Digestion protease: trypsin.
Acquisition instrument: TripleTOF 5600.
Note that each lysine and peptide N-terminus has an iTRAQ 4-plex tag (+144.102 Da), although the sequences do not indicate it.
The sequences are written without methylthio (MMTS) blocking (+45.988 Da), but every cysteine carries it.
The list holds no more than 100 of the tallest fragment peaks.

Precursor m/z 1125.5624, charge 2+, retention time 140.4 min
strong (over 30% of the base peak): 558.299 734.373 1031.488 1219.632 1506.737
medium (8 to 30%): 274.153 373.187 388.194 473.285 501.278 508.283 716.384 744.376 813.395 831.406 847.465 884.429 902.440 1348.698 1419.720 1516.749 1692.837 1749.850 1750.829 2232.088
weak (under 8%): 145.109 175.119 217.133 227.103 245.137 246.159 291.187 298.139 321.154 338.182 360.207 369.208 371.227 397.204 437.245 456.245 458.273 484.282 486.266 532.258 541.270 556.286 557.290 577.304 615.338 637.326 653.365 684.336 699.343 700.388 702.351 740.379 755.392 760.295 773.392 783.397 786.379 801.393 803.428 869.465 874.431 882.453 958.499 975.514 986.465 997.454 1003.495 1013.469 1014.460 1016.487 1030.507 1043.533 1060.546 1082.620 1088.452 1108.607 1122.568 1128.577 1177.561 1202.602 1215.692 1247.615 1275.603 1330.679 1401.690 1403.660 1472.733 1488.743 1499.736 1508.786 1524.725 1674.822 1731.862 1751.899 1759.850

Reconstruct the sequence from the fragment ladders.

A neutral mass of 2249.110 Da follows from the precursor at m/z 1125.5624 with charge 2+.

y fragments, read from the C-terminus, starting with one water and one proton (19.018):
y1 175.119: +156.101 = R
y2 338.182: +163.063 = Y
y3 437.245: +99.063 = V
y4 508.283: +71.038 = A
y5 637.326: +129.043 = E
y6 734.373: +97.047 = P
y7 847.465: +113.092 = L/I
y8 975.514: +128.049 = Q
y9 1122.568: +147.054 = F
y10 1219.632: +97.064 = P
y12 1419.720: +200.088 = a gap (could be A + E, in either order)
y13 1506.737: +87.017 = S
y15 1749.850: +243.113 = a gap (could be G + W, in either order)
Step from the final y ion to the whole peptide (MH+): 500.27 = a gap, not read here

b series from the N-terminal end, starting value H+ (1.007):
b1 274.153: +273.146 = E with the terminal +144.10
b2 388.194: +114.041 = N
b3 501.278: +113.084 = L/I
b4 558.299: +57.021 = G
b5 744.376: +186.077 = W
b6 831.406: +87.030 = S
b7 902.440: +71.034 = A
b8 1031.488: +129.048 = E
b10 1275.603: +244.115 = a gap (could be F + P, or L/I + M, in either order)
b11 1403.660: +128.057 = Q
b12 1516.749: +113.089 = L/I

Answer: the peptide is ENLGWSAEPFQIPEAVYR, with calculated mass 2249.124 Da. Note that the steps do not separate L from I.

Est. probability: 0.99
Labelled peaks:
145.11 whole tag
175.12 y1+
227.10 internal EP
246.16 a1+
274.15 b1+
298.14 internal AEP
321.15 y2-NH3+
338.18 y2+
360.21 a2+
373.19 internal PFQ
388.19 b2+
397.20 internal PEAV
437.25 y3+
473.29 a3+
486.27 internal PFQI
501.28 b3+
508.28 y4+
541.27 b4-NH3+
558.30 b4+
637.33 y5+
716.38 y6-H2O+
734.37 y6+
744.38 b5+
813.40 b6-H2O+
831.41 b6+
847.47 y7+
884.43 b7-H2O+
902.44 b7+
958.50 y8-NH3+
975.51 y8+
1003.50 a8+
1013.47 b8-H2O+
1014.46 b8-NH3+
1031.49 b8+
1122.57 y9+
1202.60 y10-NH3+
1219.63 y10+
1247.62 a10+
1275.60 b10+
1330.68 y11-H2O+
1348.70 y11+
1401.69 y12-H2O+
1403.66 b11+
1419.72 y12+
1488.74 y13-H2O+
1499.74 b12-NH3+
1506.74 y13+
1516.75 b12+
1674.82 y14-H2O+
1692.84 y14+
1731.86 y15-H2O+
1749.85 y15+